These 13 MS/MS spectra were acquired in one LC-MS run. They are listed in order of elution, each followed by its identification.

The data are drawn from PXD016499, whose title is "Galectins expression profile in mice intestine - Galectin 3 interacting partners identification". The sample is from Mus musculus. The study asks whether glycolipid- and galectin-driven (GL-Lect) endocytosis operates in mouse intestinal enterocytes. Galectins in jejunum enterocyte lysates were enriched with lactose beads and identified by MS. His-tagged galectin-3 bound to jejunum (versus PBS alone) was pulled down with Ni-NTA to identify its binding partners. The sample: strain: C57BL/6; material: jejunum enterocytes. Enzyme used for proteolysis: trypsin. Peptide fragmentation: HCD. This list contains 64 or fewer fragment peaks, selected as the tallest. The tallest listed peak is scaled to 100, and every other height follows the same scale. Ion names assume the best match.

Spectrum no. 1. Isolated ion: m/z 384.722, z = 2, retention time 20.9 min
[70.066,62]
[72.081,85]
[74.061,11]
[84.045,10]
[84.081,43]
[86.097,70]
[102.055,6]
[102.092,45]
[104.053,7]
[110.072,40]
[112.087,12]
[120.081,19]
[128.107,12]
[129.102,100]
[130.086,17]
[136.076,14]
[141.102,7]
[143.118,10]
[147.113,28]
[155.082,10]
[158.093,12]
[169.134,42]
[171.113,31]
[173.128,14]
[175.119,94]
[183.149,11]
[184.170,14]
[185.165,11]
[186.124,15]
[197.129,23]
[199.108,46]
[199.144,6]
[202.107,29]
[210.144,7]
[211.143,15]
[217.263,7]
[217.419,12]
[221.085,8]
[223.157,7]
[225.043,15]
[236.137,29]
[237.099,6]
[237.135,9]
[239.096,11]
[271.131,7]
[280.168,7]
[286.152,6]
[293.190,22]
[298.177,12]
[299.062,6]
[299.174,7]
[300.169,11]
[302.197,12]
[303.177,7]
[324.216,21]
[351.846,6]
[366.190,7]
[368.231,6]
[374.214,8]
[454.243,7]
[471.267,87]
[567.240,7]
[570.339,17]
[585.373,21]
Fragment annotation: 70.066 -> imm P, 72.081 -> imm V, 74.061 -> a1, 84.045 -> imm Q-NH3, 112.087 -> imm R-NH3, 158.093 -> y1-NH3, 171.113 -> a2, 175.119 -> y1, 199.108 -> b2, 236.137 -> y4++, 280.168 -> b3-H2O, 286.152 -> y2-NH3, 298.177 -> b3, 303.177 -> y2, 374.214 -> y3, 454.243 -> y4-NH3, 471.267 -> y4, 570.339 -> y5
Peptide call: TPVPAQR
Confidence in the match: 0.99
Share of listed intensity explained: 40%
Protein's organism: Mus musculus
Observed mass: 767.429 Da

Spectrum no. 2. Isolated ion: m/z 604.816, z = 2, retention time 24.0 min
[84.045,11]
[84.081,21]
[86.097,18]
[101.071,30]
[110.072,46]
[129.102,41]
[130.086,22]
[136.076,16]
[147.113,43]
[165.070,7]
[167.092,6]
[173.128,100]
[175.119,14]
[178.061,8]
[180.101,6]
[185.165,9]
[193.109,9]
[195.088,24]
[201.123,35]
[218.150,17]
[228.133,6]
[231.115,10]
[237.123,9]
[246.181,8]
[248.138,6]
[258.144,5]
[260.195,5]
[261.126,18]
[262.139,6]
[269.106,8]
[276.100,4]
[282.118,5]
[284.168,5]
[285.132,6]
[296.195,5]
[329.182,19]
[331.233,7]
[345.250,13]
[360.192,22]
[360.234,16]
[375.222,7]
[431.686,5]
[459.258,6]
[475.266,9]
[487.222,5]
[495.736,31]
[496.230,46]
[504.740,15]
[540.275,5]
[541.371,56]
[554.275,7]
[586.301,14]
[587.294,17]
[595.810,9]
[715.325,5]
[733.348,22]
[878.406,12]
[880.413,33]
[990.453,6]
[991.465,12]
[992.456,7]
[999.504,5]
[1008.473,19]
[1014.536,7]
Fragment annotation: 84.045 -> imm Q-NH3, 84.081 -> imm K-NH3, 86.097 -> imm L/I, 101.071 -> imm Q, 110.072 -> imm H, 129.102 -> y1-H2O, 130.086 -> y1-NH3, 147.113 -> y1, 167.092 -> a2, 195.088 -> b2, 282.118 -> b3, 284.168 -> y2, 595.810 -> precursor-H2O++, 1014.536 -> y9
Peptide call: GHSSALLQMHK
Confidence in the match: 0.90
Share of listed intensity explained: 28%
Protein's organism: Mus musculus
Observed mass: 1207.617 Da

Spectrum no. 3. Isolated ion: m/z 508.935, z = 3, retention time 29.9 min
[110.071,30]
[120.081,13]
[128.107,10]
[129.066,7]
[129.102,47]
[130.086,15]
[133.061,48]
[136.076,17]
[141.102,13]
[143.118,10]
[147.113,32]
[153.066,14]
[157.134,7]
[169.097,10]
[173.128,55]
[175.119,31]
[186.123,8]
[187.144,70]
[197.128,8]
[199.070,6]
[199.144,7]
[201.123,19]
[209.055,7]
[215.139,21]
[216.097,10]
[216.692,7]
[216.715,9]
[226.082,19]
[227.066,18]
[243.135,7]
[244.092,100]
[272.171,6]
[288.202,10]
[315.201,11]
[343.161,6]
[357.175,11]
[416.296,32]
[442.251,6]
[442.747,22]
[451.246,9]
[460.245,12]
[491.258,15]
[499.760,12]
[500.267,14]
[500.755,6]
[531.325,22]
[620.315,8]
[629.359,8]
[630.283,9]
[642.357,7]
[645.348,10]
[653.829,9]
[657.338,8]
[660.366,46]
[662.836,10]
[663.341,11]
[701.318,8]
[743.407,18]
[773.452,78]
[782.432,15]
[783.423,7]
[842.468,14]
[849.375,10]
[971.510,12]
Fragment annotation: 110.071 -> imm H, 136.076 -> imm Y, 173.128 -> a2, 175.119 -> y1, 201.123 -> b2, 460.245 -> y8++, 653.829 -> y11-H2O++, 662.836 -> y11++, 663.341 -> y11++ isotope, 782.432 -> y7
Peptide call: TVEYLHSQGVVHR
Confidence in the match: 0.90
Share of listed intensity explained: 18%
Protein's organism: Mus musculus
Observed mass: 1523.783 Da

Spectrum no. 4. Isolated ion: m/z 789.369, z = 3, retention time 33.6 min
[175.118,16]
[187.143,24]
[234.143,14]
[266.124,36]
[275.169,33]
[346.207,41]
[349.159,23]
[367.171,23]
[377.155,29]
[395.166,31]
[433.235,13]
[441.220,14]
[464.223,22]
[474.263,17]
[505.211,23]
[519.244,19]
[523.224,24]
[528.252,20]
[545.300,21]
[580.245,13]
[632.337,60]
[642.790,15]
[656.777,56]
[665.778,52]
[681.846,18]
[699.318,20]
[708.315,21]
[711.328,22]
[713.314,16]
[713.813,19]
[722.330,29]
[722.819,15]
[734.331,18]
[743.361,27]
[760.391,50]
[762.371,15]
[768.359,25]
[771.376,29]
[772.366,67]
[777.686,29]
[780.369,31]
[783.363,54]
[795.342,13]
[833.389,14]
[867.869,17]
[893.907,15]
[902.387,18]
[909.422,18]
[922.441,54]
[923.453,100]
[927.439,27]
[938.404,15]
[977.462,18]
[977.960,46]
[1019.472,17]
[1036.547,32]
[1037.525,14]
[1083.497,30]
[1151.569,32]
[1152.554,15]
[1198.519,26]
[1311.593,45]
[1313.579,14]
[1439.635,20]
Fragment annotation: 266.124 -> int HQ, 275.169 -> y3, 346.207 -> y4, 367.171 -> a4, 377.155 -> b4-H2O, 395.166 -> b4, 464.223 -> b9++, 474.263 -> y5, 505.211 -> b5-H2O, 519.244 -> b10-H2O++, 523.224 -> b5, 528.252 -> b10++, 545.300 -> y6, 580.245 -> b6, 632.337 -> y7, 656.777 -> b12-H2O++, 665.778 -> b12++, 711.328 -> y13-H2O++, 713.314 -> b13-H2O++, 713.813 -> b13-NH3++, 722.330 -> b13++, 743.361 -> y8-NH3, 760.391 -> y8, 772.366 -> b8-H2O, 783.363 -> precursor-H2O+++, 795.342 -> b14-NH3++, 902.387 -> b16-H2O++, 909.422 -> b9-H2O, 922.441 -> y17++, 923.453 -> y9, 927.439 -> b9, 938.404 -> b17-NH3++, 977.462 -> y18-H2O++, 977.960 -> y18-NH3++, 1036.547 -> y10, 1083.497 -> y20++, 1151.569 -> y11, 1198.519 -> b11-NH3, 1311.593 -> y12, 1439.635 -> y13
Peptide call: EAGHQGPLHQC(+57.02)DIYQSAQAGAK
Confidence in the match: 0.99
Share of listed intensity explained: 74%
Observed mass: 2365.085 Da

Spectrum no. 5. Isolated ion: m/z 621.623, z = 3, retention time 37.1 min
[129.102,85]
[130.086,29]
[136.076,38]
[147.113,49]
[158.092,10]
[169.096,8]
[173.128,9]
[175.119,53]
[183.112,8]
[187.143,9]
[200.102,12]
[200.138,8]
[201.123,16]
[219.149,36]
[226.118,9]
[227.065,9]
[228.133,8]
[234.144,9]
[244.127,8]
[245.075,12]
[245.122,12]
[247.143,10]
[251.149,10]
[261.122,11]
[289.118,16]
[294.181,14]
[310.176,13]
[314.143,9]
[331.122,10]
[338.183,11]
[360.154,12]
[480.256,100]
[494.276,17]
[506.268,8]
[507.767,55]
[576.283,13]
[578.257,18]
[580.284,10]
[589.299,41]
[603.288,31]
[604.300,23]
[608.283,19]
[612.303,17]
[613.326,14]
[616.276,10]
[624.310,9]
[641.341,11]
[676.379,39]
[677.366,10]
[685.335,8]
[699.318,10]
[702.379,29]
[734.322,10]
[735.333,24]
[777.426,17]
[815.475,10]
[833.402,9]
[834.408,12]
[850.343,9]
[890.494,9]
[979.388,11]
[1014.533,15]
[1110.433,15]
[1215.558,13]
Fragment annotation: 129.102 -> y1-H2O, 130.086 -> y1-NH3, 147.113 -> y1, 219.149 -> a2, 247.143 -> b2, 576.283 -> y11-CH4SO++, 608.283 -> y11++, 699.318 -> y13-NH3++, 1215.558 -> y11
Peptide call: FVSDQAPSGM(+15.99)AALC(+57.02)QHK
Confidence in the match: 0.90
Share of listed intensity explained: 22%
Protein's organism: Mus musculus
Observed mass: 1861.847 Da

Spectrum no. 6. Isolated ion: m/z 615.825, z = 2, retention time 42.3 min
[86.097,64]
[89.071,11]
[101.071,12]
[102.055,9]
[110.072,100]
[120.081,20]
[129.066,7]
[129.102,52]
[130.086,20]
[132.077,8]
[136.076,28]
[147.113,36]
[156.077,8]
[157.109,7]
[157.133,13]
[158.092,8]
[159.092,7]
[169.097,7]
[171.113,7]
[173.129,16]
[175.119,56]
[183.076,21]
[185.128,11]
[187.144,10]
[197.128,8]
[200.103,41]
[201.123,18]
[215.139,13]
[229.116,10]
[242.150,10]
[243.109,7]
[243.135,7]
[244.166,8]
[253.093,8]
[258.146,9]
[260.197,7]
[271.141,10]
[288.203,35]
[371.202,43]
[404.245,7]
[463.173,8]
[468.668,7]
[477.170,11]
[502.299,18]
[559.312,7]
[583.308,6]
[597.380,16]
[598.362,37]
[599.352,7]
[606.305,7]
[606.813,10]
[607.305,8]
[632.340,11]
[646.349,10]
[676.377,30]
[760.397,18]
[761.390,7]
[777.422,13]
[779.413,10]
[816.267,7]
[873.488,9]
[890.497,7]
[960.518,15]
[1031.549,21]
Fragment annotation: 86.097 -> imm L/I, 101.071 -> imm Q, 157.109 -> y1-H2O, 158.092 -> y1-NH3, 175.119 -> y1, 183.076 -> b2-NH3, 200.103 -> b2, 271.141 -> b3, 288.203 -> y2, 502.299 -> y4, 559.312 -> y5, 606.813 -> precursor-H2O++, 607.305 -> precursor-NH3++, 646.349 -> y6, 760.397 -> y7, 873.488 -> y8, 960.518 -> y9, 1031.549 -> y10
Peptide call: AQASLNSGVDLR
Confidence in the match: 0.99
Share of listed intensity explained: 34%
Protein's organism: Mus musculus
Observed mass: 1229.635 Da

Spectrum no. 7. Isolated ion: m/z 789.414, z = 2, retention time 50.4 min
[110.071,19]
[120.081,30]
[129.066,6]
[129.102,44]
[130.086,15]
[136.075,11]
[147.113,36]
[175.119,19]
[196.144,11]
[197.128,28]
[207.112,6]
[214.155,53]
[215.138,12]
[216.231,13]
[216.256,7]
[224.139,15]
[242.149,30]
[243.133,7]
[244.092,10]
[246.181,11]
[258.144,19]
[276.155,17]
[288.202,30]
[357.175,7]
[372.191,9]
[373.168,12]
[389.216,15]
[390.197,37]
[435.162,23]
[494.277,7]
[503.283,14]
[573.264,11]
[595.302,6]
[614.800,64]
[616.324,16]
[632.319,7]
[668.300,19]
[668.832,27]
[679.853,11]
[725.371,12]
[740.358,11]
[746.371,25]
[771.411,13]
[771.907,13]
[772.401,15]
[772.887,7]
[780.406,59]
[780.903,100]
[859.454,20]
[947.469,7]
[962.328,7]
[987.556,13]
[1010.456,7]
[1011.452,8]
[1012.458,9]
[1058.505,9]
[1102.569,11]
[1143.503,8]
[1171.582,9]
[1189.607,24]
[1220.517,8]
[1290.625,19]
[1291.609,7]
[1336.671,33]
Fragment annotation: 120.081 -> imm F, 129.102 -> y1-H2O, 130.086 -> y1-NH3, 147.113 -> y1, 214.155 -> a2, 215.138 -> int EI-CO, 224.139 -> b2-H2O, 242.149 -> b2, 243.133 -> int EI, 244.092 -> int NE, 258.144 -> y2-H2O, 276.155 -> y2, 357.175 -> int LNE, 372.191 -> b3-NH3, 373.168 -> y3-NH3, 389.216 -> b3, 390.197 -> y3, 494.277 -> y8++, 503.283 -> y4, 573.264 -> b5-H2O, 595.302 -> y10++, 632.319 -> y5, 668.832 -> y11++, 725.371 -> y12++, 746.371 -> y6, 780.406 -> precursor-H2O++, 780.903 -> precursor-NH3++, 859.454 -> y7, 987.556 -> y8, 1058.505 -> b9-NH3, 1102.569 -> y9, 1171.582 -> b10-NH3, 1189.607 -> y10, 1336.671 -> y11
Peptide call: QLFSDKLNEINEK
Confidence in the match: 0.99
Share of listed intensity explained: 63%
Protein's organism: Mus musculus
Observed mass: 1576.813 Da

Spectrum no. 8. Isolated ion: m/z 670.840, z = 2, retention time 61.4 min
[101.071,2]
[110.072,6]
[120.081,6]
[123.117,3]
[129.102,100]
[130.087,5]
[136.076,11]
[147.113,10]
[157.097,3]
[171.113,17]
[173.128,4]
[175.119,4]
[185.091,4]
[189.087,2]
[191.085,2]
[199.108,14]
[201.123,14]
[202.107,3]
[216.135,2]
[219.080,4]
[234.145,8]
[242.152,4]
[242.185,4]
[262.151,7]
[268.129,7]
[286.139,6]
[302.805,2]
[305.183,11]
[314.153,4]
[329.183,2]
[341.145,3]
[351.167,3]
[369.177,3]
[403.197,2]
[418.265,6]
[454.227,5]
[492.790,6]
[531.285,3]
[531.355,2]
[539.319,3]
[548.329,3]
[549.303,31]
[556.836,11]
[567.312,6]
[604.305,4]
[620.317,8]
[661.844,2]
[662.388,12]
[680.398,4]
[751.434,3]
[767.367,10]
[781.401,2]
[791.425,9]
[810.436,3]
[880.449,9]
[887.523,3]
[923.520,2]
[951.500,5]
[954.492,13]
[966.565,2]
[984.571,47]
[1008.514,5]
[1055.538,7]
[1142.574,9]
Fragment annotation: 120.081 -> imm F, 129.102 -> y1-H2O, 130.087 -> y1-NH3, 136.076 -> imm Y, 147.113 -> y1, 171.113 -> a2, 199.108 -> b2, 268.129 -> b3-H2O, 286.139 -> b3, 305.183 -> y3, 369.177 -> b4-H2O, 403.197 -> int PFGT, 549.303 -> y5, 620.317 -> y11++, 662.388 -> y6, 791.425 -> y7, 954.492 -> y8, 1055.538 -> y9, 1142.574 -> y10
Peptide call: TPSTYELPFGTK
Confidence in the match: 0.99
Share of listed intensity explained: 54%
Protein's organism: Mus musculus
Observed mass: 1339.665 Da
Probable second peptide in the scan: DLKPENLLLASK [z=2] - 234.145 -> y2, 418.265 -> y4, 810.436 -> b7, 887.523 -> y8, 923.520 -> b8, 984.571 -> y9

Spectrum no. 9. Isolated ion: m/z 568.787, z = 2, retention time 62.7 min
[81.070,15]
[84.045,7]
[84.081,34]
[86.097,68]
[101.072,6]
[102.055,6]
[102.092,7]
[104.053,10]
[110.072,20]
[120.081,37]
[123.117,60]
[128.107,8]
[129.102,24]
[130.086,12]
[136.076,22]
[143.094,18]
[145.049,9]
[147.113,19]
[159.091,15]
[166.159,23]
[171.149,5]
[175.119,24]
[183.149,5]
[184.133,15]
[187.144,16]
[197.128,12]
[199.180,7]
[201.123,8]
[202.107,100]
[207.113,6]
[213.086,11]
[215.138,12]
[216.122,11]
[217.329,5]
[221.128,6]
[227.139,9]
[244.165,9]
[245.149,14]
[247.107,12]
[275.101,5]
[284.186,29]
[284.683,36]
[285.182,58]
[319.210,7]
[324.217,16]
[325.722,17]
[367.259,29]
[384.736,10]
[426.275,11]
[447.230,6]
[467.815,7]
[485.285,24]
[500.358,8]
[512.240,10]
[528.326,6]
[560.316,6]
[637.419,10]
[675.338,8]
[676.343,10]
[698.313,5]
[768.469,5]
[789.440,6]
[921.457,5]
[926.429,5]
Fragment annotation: 84.081 -> imm K-NH3, 86.097 -> imm L/I, 129.102 -> y1-H2O, 130.086 -> y1-NH3, 136.076 -> imm Y, 147.113 -> y1, 183.149 -> a2, 512.240 -> y8++, 698.313 -> y5, 926.429 -> y7
Peptide call: IPDIYDC(+57.02)IK
Confidence in the match: 0.90
Share of listed intensity explained: 19%
Protein's organism: Mus musculus
Observed mass: 1135.559 Da

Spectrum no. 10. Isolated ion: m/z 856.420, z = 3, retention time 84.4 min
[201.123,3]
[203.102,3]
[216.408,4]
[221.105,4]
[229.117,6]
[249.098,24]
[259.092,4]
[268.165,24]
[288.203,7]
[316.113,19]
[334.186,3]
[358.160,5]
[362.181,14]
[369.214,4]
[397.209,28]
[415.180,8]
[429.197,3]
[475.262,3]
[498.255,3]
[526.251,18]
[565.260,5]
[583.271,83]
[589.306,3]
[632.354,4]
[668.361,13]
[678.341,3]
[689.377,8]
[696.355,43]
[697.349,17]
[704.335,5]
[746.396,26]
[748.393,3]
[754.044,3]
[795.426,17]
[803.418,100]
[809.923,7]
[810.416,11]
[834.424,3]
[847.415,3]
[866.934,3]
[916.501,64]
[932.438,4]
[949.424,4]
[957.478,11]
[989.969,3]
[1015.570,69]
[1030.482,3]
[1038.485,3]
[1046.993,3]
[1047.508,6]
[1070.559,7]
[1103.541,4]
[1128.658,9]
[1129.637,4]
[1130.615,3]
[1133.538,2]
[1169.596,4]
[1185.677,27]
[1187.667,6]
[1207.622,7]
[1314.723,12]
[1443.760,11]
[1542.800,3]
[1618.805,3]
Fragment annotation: 221.105 -> a2, 249.098 -> b2, 334.186 -> a3, 362.181 -> b3, 475.262 -> b4, 589.306 -> b5, 704.335 -> b6, 809.923 -> y14++, 810.416 -> y7, 866.934 -> y15++, 949.424 -> b8, 957.478 -> y8, 989.969 -> y17++, 1038.485 -> y18-NH3++, 1046.993 -> y18++, 1070.559 -> y9, 1103.541 -> y19++, 1207.622 -> y10, 1618.805 -> y14
Peptide call: (-17.03)-QHILNDMNPSNLHLFISAYNSR
Confidence in the match: 0.90
Share of listed intensity explained: 15%
Protein's organism: Mus musculus
Observed mass: 2566.238 Da

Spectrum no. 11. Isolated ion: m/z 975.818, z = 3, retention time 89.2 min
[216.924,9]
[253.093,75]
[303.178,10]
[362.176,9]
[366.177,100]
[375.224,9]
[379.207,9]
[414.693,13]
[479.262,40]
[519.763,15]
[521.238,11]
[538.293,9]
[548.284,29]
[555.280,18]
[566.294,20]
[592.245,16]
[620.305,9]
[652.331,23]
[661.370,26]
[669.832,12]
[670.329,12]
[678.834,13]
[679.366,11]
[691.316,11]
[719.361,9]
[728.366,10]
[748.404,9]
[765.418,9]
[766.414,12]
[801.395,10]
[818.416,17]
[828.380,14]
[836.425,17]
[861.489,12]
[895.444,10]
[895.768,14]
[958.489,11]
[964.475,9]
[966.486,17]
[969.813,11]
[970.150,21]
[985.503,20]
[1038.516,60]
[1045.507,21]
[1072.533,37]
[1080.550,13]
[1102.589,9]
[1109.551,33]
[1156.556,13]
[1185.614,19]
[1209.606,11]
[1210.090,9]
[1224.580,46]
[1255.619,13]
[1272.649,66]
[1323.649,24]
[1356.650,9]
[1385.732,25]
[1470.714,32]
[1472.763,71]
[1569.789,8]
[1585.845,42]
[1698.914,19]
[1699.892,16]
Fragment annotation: 303.178 -> y2, 362.176 -> b7++, 379.207 -> b3, 414.693 -> y6++, 519.763 -> y8++, 521.238 -> int PFFE, 555.280 -> y9++, 592.245 -> y4, 620.305 -> int PFFEV, 669.832 -> b12-H2O++, 670.329 -> b12-H2O++ isotope, 678.834 -> b12++, 691.316 -> y5, 719.361 -> b13-H2O++, 728.366 -> b13++, 818.416 -> b8-H2O, 828.380 -> y6, 836.425 -> b8, 969.813 -> precursor-H2O+++, 970.150 -> precursor-NH3+++, 1038.516 -> y8, 1045.507 -> y17++, 1080.550 -> b10, 1109.551 -> y9, 1209.606 -> y21++, 1224.580 -> y10, 1323.649 -> y11, 1356.650 -> b12, 1470.714 -> y12, 1569.789 -> y13
Peptide call: QIHEGASLPFFEVFVDAPLHVC(+57.02)EQR
Confidence in the match: 0.99
Share of listed intensity explained: 38%
Protein's organism: Mus musculus
Observed mass: 2924.432 Da
Probable second peptide in the scan: DHLLSISLSGYINYLDK [z=2] - 253.093 -> b2, 366.177 -> b3, 375.224 -> y3, 479.262 -> b4, 566.294 -> b5, 652.331 -> y5, 765.418 -> y6, 766.414 -> b7, 985.503 -> y8, 1072.533 -> y9, 1185.614 -> y10, 1272.649 -> y11, 1385.732 -> y12, 1472.763 -> y13, 1585.845 -> y14

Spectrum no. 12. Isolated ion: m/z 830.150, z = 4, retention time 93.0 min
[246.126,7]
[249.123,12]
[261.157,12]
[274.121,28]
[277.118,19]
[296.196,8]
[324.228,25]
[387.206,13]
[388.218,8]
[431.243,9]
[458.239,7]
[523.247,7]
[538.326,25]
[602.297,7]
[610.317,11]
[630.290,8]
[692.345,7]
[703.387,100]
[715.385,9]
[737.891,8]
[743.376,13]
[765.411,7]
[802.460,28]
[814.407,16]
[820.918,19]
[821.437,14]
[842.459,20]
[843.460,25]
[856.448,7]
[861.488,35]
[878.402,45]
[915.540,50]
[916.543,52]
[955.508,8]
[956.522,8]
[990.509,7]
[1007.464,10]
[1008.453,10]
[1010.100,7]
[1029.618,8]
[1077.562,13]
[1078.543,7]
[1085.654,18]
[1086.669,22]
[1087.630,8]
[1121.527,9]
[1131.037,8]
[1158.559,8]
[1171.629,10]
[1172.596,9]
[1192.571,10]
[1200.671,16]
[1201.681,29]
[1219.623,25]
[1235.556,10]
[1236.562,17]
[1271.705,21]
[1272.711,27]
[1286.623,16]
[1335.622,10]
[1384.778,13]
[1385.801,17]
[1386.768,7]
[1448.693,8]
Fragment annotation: 431.243 -> y7++, 692.345 -> b12++, 843.460 -> y7-H2O, 861.488 -> y7, 990.509 -> y8, 1007.464 -> y18-H2O++, 1077.562 -> y9, 1121.527 -> y20-NH3++, 1158.559 -> b10, 1192.571 -> y10, 1286.623 -> b11
Peptide call: TVC(+57.02)IYGHLDVQPAALEDGWDSEPFTLVER
Confidence in the match: 0.90
Share of listed intensity explained: 14%
Protein's organism: Mus musculus
Observed mass: 3316.571 Da

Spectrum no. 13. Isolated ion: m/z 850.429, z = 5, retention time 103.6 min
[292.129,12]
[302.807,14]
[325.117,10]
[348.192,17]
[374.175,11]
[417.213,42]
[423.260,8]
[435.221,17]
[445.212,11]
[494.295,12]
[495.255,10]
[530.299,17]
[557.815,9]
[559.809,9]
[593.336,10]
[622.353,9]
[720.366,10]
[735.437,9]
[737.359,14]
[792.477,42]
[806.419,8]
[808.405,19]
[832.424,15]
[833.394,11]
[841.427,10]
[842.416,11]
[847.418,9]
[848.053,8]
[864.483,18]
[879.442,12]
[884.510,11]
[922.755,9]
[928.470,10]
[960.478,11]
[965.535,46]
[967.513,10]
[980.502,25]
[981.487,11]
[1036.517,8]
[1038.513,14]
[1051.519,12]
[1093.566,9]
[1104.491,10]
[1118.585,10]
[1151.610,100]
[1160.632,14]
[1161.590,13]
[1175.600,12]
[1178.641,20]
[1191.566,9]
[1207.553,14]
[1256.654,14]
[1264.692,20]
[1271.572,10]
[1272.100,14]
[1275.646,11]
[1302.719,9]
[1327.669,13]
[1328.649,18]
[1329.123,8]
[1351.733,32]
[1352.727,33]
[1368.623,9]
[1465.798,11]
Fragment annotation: 374.175 -> y9+++, 495.255 -> y4, 557.815 -> b10-H2O++, 593.336 -> b11-H2O++, 847.418 -> y7, 848.053 -> y21+++, 884.510 -> b8, 960.478 -> y8, 1036.517 -> y18-H2O++, 1191.566 -> y20++, 1207.553 -> y10, 1271.572 -> y21++, 1275.646 -> b22-H2O++, 1302.719 -> b12, 1465.798 -> b13
Peptide call: GLLDKFPLFTAVYQIC(+57.02)YEGRPVTQMLSC(+57.02)LQSHPEHI
Confidence in the match: 0.90
Share of listed intensity explained: 15%
Protein's organism: Mus musculus
Observed mass: 4247.109 Da